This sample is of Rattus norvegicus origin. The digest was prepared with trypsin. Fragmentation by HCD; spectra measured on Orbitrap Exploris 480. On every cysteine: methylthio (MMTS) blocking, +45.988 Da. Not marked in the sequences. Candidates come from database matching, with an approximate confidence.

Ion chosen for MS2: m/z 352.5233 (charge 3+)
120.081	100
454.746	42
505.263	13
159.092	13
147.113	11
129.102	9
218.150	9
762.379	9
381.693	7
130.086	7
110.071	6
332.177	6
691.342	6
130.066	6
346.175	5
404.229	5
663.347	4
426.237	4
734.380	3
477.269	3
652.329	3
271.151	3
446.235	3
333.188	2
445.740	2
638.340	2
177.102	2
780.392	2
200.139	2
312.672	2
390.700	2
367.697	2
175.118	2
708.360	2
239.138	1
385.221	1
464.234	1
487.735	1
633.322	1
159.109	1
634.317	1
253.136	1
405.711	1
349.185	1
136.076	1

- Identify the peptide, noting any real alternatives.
  1. FGGRPHWAK 99%

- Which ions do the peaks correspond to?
  110.071: imm. H, 120.081: imm. F, 129.102: y1-H2O, 130.086: y1-NH3, 147.113: y1, 159.092: imm. W, 177.102: a2, 200.139: y2-H2O, 218.150: y2, 271.151: y4++, 404.229: y3, 426.237: y7++, 446.235: y8-NH3++, 454.746: y8++, 634.317: b6-H2O, 638.340: y5, 652.329: b6

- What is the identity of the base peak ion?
  That peak, m/z 120.081, is imm. F: the immonium ion of phenylalanine.

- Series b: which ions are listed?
  b6.

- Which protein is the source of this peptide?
  L-gulonolactone oxidase (Gulo, P10867), residues 390 to 398.